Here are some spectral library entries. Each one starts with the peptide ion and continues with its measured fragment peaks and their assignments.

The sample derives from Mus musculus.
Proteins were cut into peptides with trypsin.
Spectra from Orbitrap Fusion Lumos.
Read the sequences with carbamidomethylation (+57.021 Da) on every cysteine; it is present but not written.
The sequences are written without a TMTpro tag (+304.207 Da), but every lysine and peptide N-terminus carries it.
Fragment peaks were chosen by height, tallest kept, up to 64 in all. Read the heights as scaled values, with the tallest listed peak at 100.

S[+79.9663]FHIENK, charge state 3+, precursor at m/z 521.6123
110.071 63 imm H
120.080 4 imm F
175.119 7
215.139 4 internal-IE-CO
223.155 4 internal-HI-CO
230.170 11
232.176 2
243.134 3 internal-IE
248.193 4
251.150 2 internal-HI
285.134 4 internal-FH
305.160 3
305.214 18 whole tag
314.174 3
314.676 3
315.186 3
322.240 3
374.236 15
386.227 5 b4-H3PO4²⁺
388.287 16
392.246 3
404.282 2
411.176 6
421.218 4
450.748 6 b5-H3PO4²⁺
451.319 30 y1
493.309 18
503.273 7
504.255 3
539.314 11
548.336 4 y2-NH3
548.372 2
565.362 36 y2
612.359 3
614.372 4
615.326 2
630.367 90
646.857 3
648.379 3
658.362 100 b3-H3PO4
676.373 8
676.393 10 y3-H2O
694.405 55 y3
728.344 16 a3
743.451 10
756.339 13 b3
771.448 3 b4-H3PO4
807.488 22 y4
900.488 4 b5-H3PO4
944.545 9 y5
1015.519 5
1032.538 2
1152.598 4
1154.608 5
1156.606 3
1160.635 4
1217.659 5
1290.706 5
1307.718 15
1309.724 15
1327.734 6
1446.820 3
1464.843 10
1562.821 4 precursor
Confidence: confident

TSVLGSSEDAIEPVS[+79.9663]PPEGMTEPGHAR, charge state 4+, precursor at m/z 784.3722
139.086 5
167.081 8
169.133 5
175.118 8 y1
195.076 5
199.071 6 internal-SE-H2O
217.081 6 internal-SE
230.169 8
238.154 4
245.076 5 internal-ED
246.155 5 y2
258.108 5
264.134 10
266.149 10
305.214 10 whole tag
323.224 6
332.108 11 internal-SED
364.126 8 internal-PVS[+79.9663]
377.181 6
388.287 5
406.261 7 b1
416.248 5
446.239 6
451.319 18
458.150 6
474.234 5
475.283 7 b2-H2O
476.162 5
493.293 26 b2
537.288 57 y5
548.372 5
564.366 16 a3
574.351 11 b3-H2O
592.362 94 b3
666.331 8 y6
693.373 5
705.445 65 b4
750.394 7
762.467 37 b5
767.378 16 y7
831.489 9 b6-H2O
848.453 4
849.499 20 b6
898.418 9 y8
918.520 12 b7-H2O
936.531 5 b7
955.440 34 y9
1084.483 17 y10
1144.580 5
1162.590 6 b9-H2O
1180.599 9 b9
1181.535 62 y11
1251.636 12 b10
1260.577 8 y12-H2O
1278.587 100 y12
1347.609 37 y13-H3PO4
1446.682 5 y14-H3PO4
1447.681 10
1543.730 55 y15-H3PO4
1641.707 10 y15
1654.763 16
1864.965 8
1998.932 12
2156.056 26
Confidence: confident

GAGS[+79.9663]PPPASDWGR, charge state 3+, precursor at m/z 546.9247
139.086 1
159.091 1 imm W
167.081 1
175.119 2 y1
196.108 13
305.214 1 whole tag
314.189 4
362.236 6 b1
371.156 2 internal-PASD
401.192 1 y3-NH3
405.278 4 a2
418.219 17 y3
433.273 16 b2
468.209 1 internal-PPASD
490.294 1 b3
531.320 3
559.316 12 b4-H3PO4
610.363 7
612.379 1
620.278 4 y5
628.374 100
656.368 8 b5-H3PO4
691.315 6 y6
770.357 1 y7-H2O
771.342 2 y7-NH3
788.368 44 y7
867.410 2 y8-H2O
868.396 2 y8-NH3
885.420 31 y8
Confidence: confident